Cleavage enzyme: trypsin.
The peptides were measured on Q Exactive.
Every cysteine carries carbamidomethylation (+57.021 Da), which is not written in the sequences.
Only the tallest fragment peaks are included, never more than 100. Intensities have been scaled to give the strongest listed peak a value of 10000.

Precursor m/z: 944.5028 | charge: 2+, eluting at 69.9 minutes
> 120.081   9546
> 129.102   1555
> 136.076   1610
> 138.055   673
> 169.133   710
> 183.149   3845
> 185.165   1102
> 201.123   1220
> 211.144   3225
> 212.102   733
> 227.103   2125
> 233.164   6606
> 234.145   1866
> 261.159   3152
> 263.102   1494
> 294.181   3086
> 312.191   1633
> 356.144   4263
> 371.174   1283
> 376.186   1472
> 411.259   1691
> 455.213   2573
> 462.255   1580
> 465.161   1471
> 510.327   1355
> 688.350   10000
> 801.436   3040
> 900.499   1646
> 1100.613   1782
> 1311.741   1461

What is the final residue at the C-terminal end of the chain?
K, that is, lysine.

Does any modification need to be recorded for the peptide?
No modification to report.

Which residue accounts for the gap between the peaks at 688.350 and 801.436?
The spacing of 113.086 matches leucine or isoleucine (L/I), whose residue mass is 113.084.

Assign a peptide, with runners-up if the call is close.
LFDSDPITVVLPEEVSK
Estimated confidence: 99%
Not ruled out: none in contention

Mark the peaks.
  120.081 imm. F
  129.102 y1-H2O
  183.149 internal PI-CO
  201.123 internal TV
  211.144 internal PI
  227.103 internal PE
  233.164 a2
  234.145 y2
  261.159 b2
  263.102 internal FD
  294.181 internal PIT-H2O
  312.191 internal PIT
  356.144 internal PEE
  376.186 b3
  411.259 internal PITV
  455.213 internal PEEV
  462.255 y4
  465.161 internal FDSD
  510.327 internal PITVV
  688.350 y6
  801.436 y7
  900.499 y8
  1100.613 y10

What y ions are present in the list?
y2, y4, y6, y7, y8 and y10.

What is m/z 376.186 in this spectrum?
The peak at m/z 376.186 is assigned to b3, which represents the first 3 residues (LFD), charge 1+.

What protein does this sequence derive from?
Clusterin (Clu, Q06890), residues 408 to 424.